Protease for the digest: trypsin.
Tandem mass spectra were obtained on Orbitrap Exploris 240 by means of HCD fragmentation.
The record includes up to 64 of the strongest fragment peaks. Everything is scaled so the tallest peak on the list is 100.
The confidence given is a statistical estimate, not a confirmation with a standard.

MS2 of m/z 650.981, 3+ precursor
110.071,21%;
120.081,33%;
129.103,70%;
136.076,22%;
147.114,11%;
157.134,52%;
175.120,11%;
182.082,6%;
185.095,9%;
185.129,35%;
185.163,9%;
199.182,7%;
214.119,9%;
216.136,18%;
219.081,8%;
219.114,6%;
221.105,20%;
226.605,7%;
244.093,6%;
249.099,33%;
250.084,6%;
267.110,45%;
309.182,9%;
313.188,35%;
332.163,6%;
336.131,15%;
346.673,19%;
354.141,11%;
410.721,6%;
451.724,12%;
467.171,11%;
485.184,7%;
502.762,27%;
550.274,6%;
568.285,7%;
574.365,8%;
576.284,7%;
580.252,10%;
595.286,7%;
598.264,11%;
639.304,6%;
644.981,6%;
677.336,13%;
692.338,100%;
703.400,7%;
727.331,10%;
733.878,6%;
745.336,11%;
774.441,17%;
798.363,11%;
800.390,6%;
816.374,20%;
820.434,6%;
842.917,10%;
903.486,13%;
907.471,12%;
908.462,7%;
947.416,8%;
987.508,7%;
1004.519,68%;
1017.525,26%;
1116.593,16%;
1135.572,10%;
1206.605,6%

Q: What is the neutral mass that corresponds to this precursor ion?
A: Result 1949.921 Da; calc: (m/z − 1.00728) × 3.

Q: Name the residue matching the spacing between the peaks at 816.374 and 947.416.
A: gap=131.042; residue=methionine (M); residue mass=131.040

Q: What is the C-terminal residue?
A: Arginine, R.

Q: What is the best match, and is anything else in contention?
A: EHSMIFAMPSKPGEFSR [99%]

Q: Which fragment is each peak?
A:
175.12 → y1
595.29 → y5
692.34 → y6
346.67 → y6²⁺
820.43 → y7
410.72 → y7²⁺
907.47 → y8
1004.52 → y9
502.76 → y9²⁺
1135.57 → y10
568.29 → y10²⁺
1206.61 → y11
677.34 → y12²⁺
733.88 → y13²⁺
842.92 → y15²⁺
267.11 → b2
354.14 → b3
485.18 → b4
598.26 → b5
745.34 → b6
816.37 → b7
947.42 → b8
249.10 → b2-H2O
336.13 → b3-H2O
467.17 → b4-H2O
580.25 → b5-H2O
727.33 → b6-H2O
798.36 → b7-H2O
644.98 → p-H2O³⁺
185.10 → int(PS)
216.14 → int(SK)
219.08 → int(SM)
219.11 → int(FA)
313.19 → int(PSK)
332.16 → int(SMI)
110.07 → immonium H
120.08 → immonium F

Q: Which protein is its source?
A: 15-cis-phytoene desaturase, chloroplastic/chromoplastic (PDS, Q07356), residues 173 to 189 (shared; other genes: 2).

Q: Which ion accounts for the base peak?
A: The signal at m/z 692.338 is annotated y6: the last 6 residues (PGEFSR), charge 1+.

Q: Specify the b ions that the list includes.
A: b2, b3, b4, b5, b6, b7 and b8.

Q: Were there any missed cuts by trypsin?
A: Missed sites: 0.